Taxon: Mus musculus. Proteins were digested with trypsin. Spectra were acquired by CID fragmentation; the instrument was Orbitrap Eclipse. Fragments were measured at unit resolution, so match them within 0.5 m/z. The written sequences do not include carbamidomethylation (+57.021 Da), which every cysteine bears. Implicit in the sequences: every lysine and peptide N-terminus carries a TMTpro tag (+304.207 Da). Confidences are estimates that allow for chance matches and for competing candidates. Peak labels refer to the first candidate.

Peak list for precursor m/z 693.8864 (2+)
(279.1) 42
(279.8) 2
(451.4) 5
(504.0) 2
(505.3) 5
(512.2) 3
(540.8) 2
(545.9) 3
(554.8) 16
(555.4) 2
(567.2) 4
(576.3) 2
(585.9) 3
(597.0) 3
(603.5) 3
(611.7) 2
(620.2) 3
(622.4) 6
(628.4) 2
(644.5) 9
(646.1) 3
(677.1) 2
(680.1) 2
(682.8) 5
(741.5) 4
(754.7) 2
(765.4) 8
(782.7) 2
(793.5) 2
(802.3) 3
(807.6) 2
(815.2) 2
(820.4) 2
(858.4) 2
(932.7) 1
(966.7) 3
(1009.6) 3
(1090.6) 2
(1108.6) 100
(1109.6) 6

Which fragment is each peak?
279.1 is y2 +PY, 622.4 is y5 +PFV, 820.4 is y7 +PT, 567.2 is b2 +YV, 765.4 is b4 +PT, 1009.6 is b6 +PF, 1108.6 is b7 +V, 1090.6 is b7-H2O, 1109.6 is b7 isotope

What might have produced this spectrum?
1) YVPTPFVPY, near certain, 98%

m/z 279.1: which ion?
The ion y2 gives the peak at m/z 279.1; it corresponds to the last 2 residues (PY), charge 1+.

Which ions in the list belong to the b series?
b2, b4, b6 and b7.

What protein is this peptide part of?
Glucose 1,6-bisphosphate synthase (Pgm2l1, Q8CAA7), residues 151 to 159.

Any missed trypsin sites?
None present.